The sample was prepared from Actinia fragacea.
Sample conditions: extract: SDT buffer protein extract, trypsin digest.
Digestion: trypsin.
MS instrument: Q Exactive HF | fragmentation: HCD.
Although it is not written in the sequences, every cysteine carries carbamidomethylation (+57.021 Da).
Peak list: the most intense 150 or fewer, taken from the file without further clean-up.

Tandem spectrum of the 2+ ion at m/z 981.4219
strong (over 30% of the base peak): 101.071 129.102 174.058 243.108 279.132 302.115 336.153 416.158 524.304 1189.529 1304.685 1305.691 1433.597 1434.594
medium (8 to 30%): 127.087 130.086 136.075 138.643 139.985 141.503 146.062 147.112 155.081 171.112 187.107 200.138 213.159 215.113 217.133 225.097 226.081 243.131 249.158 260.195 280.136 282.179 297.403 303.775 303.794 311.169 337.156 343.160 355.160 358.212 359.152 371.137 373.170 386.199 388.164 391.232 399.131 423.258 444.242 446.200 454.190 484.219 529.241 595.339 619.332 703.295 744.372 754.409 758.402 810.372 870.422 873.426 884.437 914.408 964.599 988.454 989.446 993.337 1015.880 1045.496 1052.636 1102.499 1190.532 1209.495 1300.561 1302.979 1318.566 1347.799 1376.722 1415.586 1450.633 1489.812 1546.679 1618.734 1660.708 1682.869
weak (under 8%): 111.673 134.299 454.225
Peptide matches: {"[+42.0106]-MQNIDESNDDYATYLK": "confident, 99%"}
Molecular formula: C83H124N20O33S
Calculated mass: 1960.8360 Da
Precursor error: -3.5 ppm
Intensity explained: 49%
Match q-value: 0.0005
Precursor neutral mass: 1960.829 Da
Identified fragments:
ion	m/z
imm(Q)	101.071
y(1)-18	129.102
y(1)-17	130.086
imm(Y)	136.075
a(1)	146.062
y(1)	147.112
b(1)	174.058
y(2)	260.195
b(2)	302.115
YAT internal	336.153
YAT internal iso1	337.156
NID internal	343.160
a(3)	388.164
b(3)-17	399.131
b(3)	416.158
y(3)	423.258
y(4)	524.304
b(4)	529.241
y(5)	595.339
y(6)	758.402
y(7)	873.426
y(8)	988.454
y(9)	1102.499
y(10)	1189.529
y(10) iso1	1190.532
y(11)-18	1300.561
y(11)	1318.566
y(12)-18	1415.586
y(12)	1433.597
y(12) iso1	1434.594
y(13)	1546.679
y(14)	1660.708